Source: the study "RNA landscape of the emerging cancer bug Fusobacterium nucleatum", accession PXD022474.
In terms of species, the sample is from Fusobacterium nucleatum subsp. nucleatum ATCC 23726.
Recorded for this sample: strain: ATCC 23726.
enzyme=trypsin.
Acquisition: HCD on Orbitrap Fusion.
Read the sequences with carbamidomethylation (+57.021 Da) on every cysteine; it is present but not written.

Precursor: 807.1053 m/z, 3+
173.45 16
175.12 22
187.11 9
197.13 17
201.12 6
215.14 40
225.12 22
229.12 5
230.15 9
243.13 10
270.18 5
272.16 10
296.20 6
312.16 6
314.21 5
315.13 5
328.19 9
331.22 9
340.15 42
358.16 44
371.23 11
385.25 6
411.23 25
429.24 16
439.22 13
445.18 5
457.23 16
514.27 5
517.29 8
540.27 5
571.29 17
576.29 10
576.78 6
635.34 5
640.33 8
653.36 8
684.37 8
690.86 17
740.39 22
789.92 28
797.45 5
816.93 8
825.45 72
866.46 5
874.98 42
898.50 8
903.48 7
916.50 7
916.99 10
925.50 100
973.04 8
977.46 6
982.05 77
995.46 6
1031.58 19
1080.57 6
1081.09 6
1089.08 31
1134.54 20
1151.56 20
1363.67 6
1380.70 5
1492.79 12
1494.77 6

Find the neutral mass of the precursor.
Subtract 1.00728 from the m/z and multiply the result by 3: 2418.294 Da.

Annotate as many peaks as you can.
[(175.12, "y1"), (331.22, "y2"), (517.29, "y4"), (1151.56, "y9"), (576.29, "y9^2"), (640.33, "y10^2"), (1380.70, "y11"), (690.86, "y11^2"), (740.39, "y12^2"), (789.92, "y13^2"), (825.45, "y14^2"), (874.98, "y15^2"), (925.50, "y16^2"), (982.05, "y17^2"), (1031.58, "y18^2"), (1089.08, "y19^2"), (243.13, "b2"), (358.16, "b3"), (457.23, "b4"), (1134.54, "y9-NH3"), (1363.67, "y11-NH3"), (816.93, "y14-NH3^2"), (866.46, "y15-NH3^2"), (916.50, "y16-H2O^2"), (916.99, "y16-NH3^2"), (973.04, "y17-H2O^2"), (1080.57, "y19-NH3^2"), (225.12, "b2-H2O"), (340.15, "b3-H2O"), (439.22, "b4-H2O"), (653.36, "b6-H2O"), (215.14, "a2"), (429.24, "a4"), (201.12, "int. TV"), (229.12, "int. LD"), (230.15, "int. TK"), (270.18, "int. VAV"), (272.16, "int. TVA"), (328.19, "int. LDV"), (371.23, "int. TVAV"), (385.25, "int. LTVA")]

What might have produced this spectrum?
ELDVLTVAVVTKPFNFEGERR [99%]

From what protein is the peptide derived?
Cell division protein FtsZ (ftsZ, D5RBA6), residues 120 to 140.

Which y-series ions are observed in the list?
y1, y2, y4, y9, y10, y11, y12, y13, y14, y15, y16, y17, y18 and y19.

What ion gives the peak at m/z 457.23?
That peak, m/z 457.23, is b4: the first 4 residues (ELDV), charge 1+.